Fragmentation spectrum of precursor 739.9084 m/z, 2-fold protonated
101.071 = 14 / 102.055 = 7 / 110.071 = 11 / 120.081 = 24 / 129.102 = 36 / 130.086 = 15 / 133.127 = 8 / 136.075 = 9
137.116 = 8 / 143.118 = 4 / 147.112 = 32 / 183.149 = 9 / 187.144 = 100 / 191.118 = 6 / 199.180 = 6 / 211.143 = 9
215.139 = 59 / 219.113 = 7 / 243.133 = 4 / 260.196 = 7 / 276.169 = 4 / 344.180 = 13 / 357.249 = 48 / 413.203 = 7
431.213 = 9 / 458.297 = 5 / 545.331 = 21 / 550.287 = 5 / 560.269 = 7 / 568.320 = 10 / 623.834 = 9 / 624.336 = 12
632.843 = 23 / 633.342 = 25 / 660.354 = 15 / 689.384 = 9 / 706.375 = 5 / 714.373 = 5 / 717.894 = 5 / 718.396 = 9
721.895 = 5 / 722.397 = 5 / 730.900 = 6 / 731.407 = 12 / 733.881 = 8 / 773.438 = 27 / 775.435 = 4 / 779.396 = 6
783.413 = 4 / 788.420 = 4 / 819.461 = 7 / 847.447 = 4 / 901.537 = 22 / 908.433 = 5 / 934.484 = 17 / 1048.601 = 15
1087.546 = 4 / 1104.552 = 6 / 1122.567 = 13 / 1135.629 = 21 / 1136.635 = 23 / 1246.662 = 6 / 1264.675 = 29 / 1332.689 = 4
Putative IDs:
  TLESFKLDSTPLK (very high, 99%)
PTMs: none | Molecular formula: C67H111N15O22 | Monoisotopic mass: 1477.8028 Da | Error: -0.4 ppm | Protein's organism: Homo sapiens | Neutral mass: 1477.802 Da | Order taken from the database: none
Assigned peaks:
ion	m/z
y1 +K	147.11
y2 +L	260.20
y3 +P	357.25
y4 +T	458.30
y5 +S	545.33
y6 +D	660.35
y7 +L	773.44
y8 +K	901.54
y9 +F	1048.60
y10 +S	1135.63
y10++	568.32
y11 +E	1264.68
y11++	632.84
y12++ +L	689.38
b2 +TL	215.14
b3 +E	344.18
b4 +S	431.21
b6 +FK	706.38
b7 +L	819.46
b8 +D	934.48
b10 +ST	1122.57
b12 +PL	1332.69
y1-H2O	129.10
y1-NH3	130.09
y11-H2O	1246.66
y11-H2O++	623.83
b4-H2O	413.20
b5-H2O	560.27
b10-H2O	1104.55
a2	187.14
p-H2O++	730.90
internal PL-CO	183.15
internal PL	211.14
internal LE	243.13
internal FK	276.17
imm(E)	102.06
imm(F)	120.08
y11-H2O++ M+1	624.34
y11++ M+1	633.34
y10 M+1	1136.64

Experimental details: Derived from Homo sapiens. Sample details: extract: whole proteome; method: triplex SILAC (light/medium/heavy), basic reversed-phase fractionation, Q Exactive; silac mix: light lenalidomide 1 uM, medium lenalidomide 10 uM, heavy DMSO; fraction: 11. The digest was prepared with trypsin. Note that fragmentation was by HCD.